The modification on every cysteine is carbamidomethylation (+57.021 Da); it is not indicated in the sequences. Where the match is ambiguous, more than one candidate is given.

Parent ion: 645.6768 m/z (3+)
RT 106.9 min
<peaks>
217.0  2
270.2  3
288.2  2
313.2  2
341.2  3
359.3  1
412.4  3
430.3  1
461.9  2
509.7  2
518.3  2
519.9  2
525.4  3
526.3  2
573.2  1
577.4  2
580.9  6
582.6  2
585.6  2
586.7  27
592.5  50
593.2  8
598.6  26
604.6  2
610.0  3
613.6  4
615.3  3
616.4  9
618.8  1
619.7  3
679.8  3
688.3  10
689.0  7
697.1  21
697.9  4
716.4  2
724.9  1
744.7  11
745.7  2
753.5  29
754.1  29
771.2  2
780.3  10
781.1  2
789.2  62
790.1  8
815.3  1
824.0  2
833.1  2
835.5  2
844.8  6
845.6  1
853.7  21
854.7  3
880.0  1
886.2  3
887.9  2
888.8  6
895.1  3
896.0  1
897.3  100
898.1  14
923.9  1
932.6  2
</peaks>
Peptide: AASEALQTQLSTDTKKDK, probability 99%
Mass error: +6.7 ppm; Explained intensity: 66%; Cleavages seen: 9 of 17; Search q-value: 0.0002; Neutral mass: 1934.009 Da
Peaks accounted for:
<peaks>
217.0  2 = n/a
270.2  3 = n/a
288.2  2 = n/a
313.2  2 = n/a
341.2  3 = b4-H2O
359.3  1 = n/a
412.4  3 = n/a
430.3  1 = n/a
461.9  2 = n/a
509.7  2 = n/a
518.3  2 = n/a
519.9  2 = n/a
525.4  3 = b6-H2O
526.3  2 = n/a
573.2  1 = n/a
577.4  2 = n/a
580.9  6 = n/a
582.6  2 = y10++
585.6  2 = n/a
586.7  27 = n/a
592.5  50 = b12-H2O++
593.2  8 = n/a
598.6  26 = y16+++
604.6  2 = n/a
610.0  3 = n/a
613.6  4 = n/a
615.3  3 = n/a
616.4  9 = y17-H2O+++ or y17-NH3+++
618.8  1 = n/a
619.7  3 = n/a
679.8  3 = n/a
688.3  10 = y12-H2O++ or y12-NH3++
689.0  7 = n/a
697.1  21 = y12++
697.9  4 = n/a
716.4  2 = n/a
724.9  1 = n/a
744.7  11 = y13-H2O++
745.7  2 = n/a
753.5  29 = y13++
754.1  29 = n/a
771.2  2 = n/a
780.3  10 = y14-H2O++ or y14-NH3++
781.1  2 = n/a
789.2  62 = y14++
790.1  8 = n/a
815.3  1 = n/a
824.0  2 = n/a
833.1  2 = n/a
835.5  2 = y7
844.8  6 = n/a
845.6  1 = n/a
853.7  21 = y15++
854.7  3 = n/a
880.0  1 = n/a
886.2  3 = n/a
887.9  2 = n/a
888.8  6 = n/a
895.1  3 = b17++
896.0  1 = n/a
897.3  100 = y16++
898.1  14 = n/a
923.9  1 = n/a
932.6  2 = y17++
</peaks>

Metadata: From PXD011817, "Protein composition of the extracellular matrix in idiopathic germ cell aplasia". Biological source: Homo sapiens. Conditions of this sample: material: testis decellularized extracellular matrix; clinical group: idiopathic non-obstructive azoospermia; extract: urea/thiourea/CHAPS/Zwittergent solubilized ECM proteins, tryptic FASP digest. Protease used: trypsin. Source instrument: LTQ Orbitrap. Expect fragment mass errors of up to 0.5 m/z.